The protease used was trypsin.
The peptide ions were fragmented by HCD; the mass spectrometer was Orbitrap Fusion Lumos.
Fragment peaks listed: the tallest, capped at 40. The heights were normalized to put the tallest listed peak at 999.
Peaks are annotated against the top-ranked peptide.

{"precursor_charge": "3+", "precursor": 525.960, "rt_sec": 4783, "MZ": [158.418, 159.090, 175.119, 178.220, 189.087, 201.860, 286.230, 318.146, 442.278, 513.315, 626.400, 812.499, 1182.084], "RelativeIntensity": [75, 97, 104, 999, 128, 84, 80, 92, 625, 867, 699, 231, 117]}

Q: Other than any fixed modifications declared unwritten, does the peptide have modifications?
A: Yes, this peptide has a diglycine remnant of ubiquitin on K5.

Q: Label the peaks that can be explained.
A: [(175.119, "y1 +R"), (442.278, "y4 +GPL"), (513.315, "y5 +A"), (626.400, "y6 +L"), (812.499, "y8 +SV"), (189.087, "b2 +TS"), (318.146, "b3-H2O"), (159.090, "imm W")]

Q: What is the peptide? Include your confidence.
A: TSFWK(+114.04)SVLAGPLR (confidence 99%)